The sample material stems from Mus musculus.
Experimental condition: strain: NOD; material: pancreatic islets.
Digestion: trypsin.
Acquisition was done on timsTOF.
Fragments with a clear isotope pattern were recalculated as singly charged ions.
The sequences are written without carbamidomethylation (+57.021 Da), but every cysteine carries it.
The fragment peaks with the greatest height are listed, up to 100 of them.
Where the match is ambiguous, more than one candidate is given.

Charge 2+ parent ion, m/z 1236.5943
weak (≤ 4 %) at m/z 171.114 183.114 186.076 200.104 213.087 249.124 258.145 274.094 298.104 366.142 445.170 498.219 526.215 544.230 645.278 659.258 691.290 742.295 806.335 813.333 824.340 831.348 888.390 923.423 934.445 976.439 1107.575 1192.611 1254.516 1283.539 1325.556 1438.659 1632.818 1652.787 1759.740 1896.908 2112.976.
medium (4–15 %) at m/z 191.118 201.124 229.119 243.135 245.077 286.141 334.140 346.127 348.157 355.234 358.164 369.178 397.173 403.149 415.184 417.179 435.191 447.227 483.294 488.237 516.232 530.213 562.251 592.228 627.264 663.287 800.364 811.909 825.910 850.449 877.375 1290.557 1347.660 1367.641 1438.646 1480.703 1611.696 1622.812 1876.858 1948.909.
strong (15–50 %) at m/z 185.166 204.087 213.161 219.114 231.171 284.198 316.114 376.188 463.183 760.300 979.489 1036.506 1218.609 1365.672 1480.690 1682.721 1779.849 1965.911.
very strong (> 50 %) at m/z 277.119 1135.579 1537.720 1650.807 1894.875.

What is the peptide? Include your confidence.
VLAAQETHEGVTEDGIEDAFEVL - very high

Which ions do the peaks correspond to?
231.17	y2
213.16	b2
284.20	b3
355.23	b4
483.29	b5
850.45	b8
979.49	b9
1036.51	b10
1135.58	b11
1365.67	b13
1480.69	b14
1537.72	b15
1650.81	b16
825.91	b16(2+)
1779.85	b17
1894.88	b18
1965.91	b19
2112.98	b20
1218.61	b12-H2O
1347.66	b13-H2O
1876.86	b18-H2O
185.17	a2
1622.81	a16
171.11	int. GI
183.11	int. VT-H2O
191.12	int. AF-CO
200.10	int. AQ
201.12	int. VT
219.11	int. AF
229.12	int. EV
243.14	int. IE
245.08	int. ED
249.12	int. FE-CO
258.15	int. GVT
277.12	int. FE
286.14	int. EGV
298.10	int. EDA-H2O
316.11	int. EDA
334.14	int. DAF
346.13	int. TED
348.16	int. AFE
358.16	int. IED
376.19	int. FEV
403.15	int. TEDG
415.18	int. EDGI
447.23	int. AFEV
463.18	int. EDAF

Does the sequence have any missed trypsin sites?
Missed sites: 0.